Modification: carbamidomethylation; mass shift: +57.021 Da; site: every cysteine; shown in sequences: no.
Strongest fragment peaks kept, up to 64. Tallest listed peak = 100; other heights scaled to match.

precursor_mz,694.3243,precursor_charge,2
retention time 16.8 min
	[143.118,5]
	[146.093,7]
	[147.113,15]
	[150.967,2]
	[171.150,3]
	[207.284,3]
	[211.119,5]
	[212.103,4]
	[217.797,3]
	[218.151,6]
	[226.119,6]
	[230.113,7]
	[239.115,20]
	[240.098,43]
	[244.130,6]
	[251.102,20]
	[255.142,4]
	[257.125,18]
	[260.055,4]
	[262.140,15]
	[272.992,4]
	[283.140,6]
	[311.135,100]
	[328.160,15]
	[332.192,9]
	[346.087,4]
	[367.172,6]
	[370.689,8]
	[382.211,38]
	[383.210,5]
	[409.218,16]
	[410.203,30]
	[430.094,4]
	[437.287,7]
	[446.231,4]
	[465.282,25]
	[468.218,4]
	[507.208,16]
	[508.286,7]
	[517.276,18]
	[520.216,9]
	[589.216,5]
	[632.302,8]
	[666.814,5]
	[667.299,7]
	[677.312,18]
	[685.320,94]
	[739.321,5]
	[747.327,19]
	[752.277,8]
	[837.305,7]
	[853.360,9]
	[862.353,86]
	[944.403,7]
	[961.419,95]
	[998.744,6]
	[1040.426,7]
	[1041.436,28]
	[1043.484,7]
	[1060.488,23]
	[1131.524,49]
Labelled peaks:
- y1 +K, 147.113
- y2 +A, 218.151
- y3 +N, 332.192
- y4 +N, 446.231
- y5 +A, 517.276
- y6 +D, 632.302
- y7 +D, 747.327
- y8 +D, 862.353
- y9 +V, 961.419
- y10 +V, 1060.488
- y11 +A, 1131.524
- b2 +QQ, 257.125
- b3 +A, 328.160
- y9-NH3, 944.403
- b2-H2O, 239.115
- b2-NH3, 240.098
- b3-NH3, 311.135
- b4-H2O, 409.218
- b4-NH3, 410.203
- b5-H2O, 508.286
- b7-NH3, 739.321
- b8-H2O, 853.360
- parent-H2O²⁺, 685.320
- int. DDD, 346.087
Rank 1: QQAVVDDDANNAK [99%]
Molecular formula: C55H90N18O24; Taxon: Homo sapiens

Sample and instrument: Sample organism: Homo sapiens. Precursors were fragmented using HCD.